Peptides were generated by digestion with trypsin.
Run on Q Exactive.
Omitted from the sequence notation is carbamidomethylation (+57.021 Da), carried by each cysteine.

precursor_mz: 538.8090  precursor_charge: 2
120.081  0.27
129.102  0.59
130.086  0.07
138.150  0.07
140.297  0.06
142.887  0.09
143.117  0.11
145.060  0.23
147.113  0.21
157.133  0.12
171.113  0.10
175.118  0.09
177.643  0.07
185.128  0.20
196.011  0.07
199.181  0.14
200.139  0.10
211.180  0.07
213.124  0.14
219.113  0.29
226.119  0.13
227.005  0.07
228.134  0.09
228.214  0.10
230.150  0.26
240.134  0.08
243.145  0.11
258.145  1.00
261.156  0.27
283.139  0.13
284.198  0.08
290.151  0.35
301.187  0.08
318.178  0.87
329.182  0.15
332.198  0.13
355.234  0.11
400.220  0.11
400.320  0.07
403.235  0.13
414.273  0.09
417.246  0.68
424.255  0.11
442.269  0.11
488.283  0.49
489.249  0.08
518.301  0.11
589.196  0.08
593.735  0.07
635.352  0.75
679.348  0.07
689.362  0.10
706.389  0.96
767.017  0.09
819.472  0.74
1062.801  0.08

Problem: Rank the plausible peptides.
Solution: SGILAFAVGNK
Conf.: 99%

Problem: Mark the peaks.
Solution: y1 147.113 | y2 261.156 | y3 318.178 | y4 417.246 | y5 488.283 | y6 635.352 | y7 706.389 | y8 819.472 | b2 145.060 | b3 258.145 | b5 442.269 | y1-H2O 129.102 | y1-NH3 130.086 | y2-H2O 243.145 | y4-NH3 400.220 | y7-NH3 689.362 | b3-H2O 240.134 | b5-H2O 424.255 | a3 230.150 | a5 414.273 | internal GI-CO 143.117 | internal LA-CO 157.133 | internal GI 171.113 | internal LA 185.128 | internal AF 219.113 | internal AVG 228.134 | internal GIL 284.198 | internal AFA 290.151 | internal LAF 332.198 | internal GILA 355.234 | internal LAFA 403.235 | Imm-F 120.081

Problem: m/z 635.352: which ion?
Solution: Assignment for m/z 635.352: y6, i.e. the last 6 residues (FAVGNK), charge 1+.